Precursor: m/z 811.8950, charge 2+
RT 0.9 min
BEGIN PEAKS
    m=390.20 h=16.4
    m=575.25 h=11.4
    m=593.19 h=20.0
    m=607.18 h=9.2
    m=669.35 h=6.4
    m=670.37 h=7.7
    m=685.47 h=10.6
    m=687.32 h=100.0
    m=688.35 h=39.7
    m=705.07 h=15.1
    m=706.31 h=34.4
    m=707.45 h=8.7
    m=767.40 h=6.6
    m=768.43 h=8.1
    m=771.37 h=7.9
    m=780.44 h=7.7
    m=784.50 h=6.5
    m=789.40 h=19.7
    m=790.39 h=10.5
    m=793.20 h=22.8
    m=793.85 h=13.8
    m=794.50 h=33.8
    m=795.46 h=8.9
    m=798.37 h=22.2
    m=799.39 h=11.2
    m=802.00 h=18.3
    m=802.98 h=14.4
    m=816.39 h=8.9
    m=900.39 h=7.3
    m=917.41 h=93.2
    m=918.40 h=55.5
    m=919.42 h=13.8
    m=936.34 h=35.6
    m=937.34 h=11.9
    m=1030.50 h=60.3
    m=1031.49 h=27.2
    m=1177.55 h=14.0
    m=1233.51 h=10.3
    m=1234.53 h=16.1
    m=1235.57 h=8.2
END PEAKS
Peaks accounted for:
y4 390.20
b6-H2O 575.25
b6 593.19
y7-H2O 669.35
y7-NH3 670.37
y7 687.32
y7 isotope 688.35
y14²⁺ 705.07
b7 706.31
b7 isotope 707.45
b8-H2O 789.40
b8-H2O isotope 790.39
y8-H2O 798.37
y8 816.39
y9-NH3 900.39
y9 917.41
y9 isotope 918.40
b9 936.34
b9 isotope 937.34
y10 1030.50
y10 isotope 1031.49
y11 1177.55
b12 1233.51
y12 1234.53
y12 isotope 1235.57
Ranked matches:
#1 VDSSGFLTEPTVADGK - 0.99
PTMs: none | Formula: C70H111N17O27 | Monoisotopic mass: 1621.7835 Da | Precursor error: -5.0 ppm | Share of listed intensity explained: 77% | Bonds covered: 8 of 15 | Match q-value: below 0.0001 | Observed mass: 1621.775 Da | Residues the ladder does not order: V1-D2, P10-V12, A13-K16

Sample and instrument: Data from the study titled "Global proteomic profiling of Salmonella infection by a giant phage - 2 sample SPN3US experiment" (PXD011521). Digested with trypsin. MS instrument: LTQ Orbitrap Velos. MS2 resolution: low (0.5 m/z tolerance).